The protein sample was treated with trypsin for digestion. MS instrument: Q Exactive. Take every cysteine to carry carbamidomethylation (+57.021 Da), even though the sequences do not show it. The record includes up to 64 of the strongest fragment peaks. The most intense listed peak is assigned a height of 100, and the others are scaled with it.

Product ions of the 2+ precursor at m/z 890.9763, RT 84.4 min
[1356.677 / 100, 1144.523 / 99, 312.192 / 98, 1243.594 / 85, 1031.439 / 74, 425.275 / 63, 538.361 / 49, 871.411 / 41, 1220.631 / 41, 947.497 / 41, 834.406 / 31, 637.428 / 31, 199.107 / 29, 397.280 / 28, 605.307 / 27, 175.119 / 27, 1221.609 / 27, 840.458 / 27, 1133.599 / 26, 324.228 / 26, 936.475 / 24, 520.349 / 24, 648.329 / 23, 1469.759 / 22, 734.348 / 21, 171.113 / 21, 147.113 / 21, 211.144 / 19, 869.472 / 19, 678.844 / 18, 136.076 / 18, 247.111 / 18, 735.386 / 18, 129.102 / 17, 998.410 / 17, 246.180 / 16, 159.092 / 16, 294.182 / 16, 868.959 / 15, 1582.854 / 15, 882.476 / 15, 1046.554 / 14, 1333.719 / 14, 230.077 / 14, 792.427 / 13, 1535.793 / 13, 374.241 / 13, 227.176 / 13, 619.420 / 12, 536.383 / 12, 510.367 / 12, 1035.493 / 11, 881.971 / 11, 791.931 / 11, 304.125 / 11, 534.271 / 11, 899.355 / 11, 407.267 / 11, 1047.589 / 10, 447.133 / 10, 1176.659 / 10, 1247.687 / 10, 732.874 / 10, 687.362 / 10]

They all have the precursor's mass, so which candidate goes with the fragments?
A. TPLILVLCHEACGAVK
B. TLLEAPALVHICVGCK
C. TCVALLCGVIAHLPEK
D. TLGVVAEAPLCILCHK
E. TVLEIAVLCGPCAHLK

The answer is TPLILVLCHEACGAVK, option A. Matched b and y fragment ions: 27 for A, 2 for B, 3 for C, 2 for D and 2 for E.

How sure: almost certain, 99%
Peaks accounted for: [(147.113, "y1"), (246.180, "y2"), (374.241, "y4"), (534.271, "y5"), (605.307, "y6"), (734.348, "y7"), (871.411, "y8"), (1031.439, "y9"), (1144.523, "y10"), (1243.594, "y11"), (1356.677, "y12"), (678.844, "y12^2"), (1469.759, "y13"), (735.386, "y13^2"), (1582.854, "y14"), (791.931, "y14^2"), (840.458, "y15^2"), (199.107, "b2"), (312.192, "b3"), (425.275, "b4"), (538.361, "b5"), (637.428, "b6"), (1047.589, "b9"), (1176.659, "b10"), (1247.687, "b11"), (732.874, "b13^2"), (1535.793, "b14"), (129.102, "y1-18"), (294.182, "b3-18"), (407.267, "b4-18"), (520.349, "b5-18"), (619.420, "b6-18"), (171.113, "a2"), (397.280, "a4"), (510.367, "a5"), (881.971, "prec-18^2"), (882.476, "prec-17^2"), (211.144, "internal PL"), (227.176, "internal LI"), (324.228, "internal PLI"), (536.383, "internal PLILV"), (792.427, "y14^2 isotope")]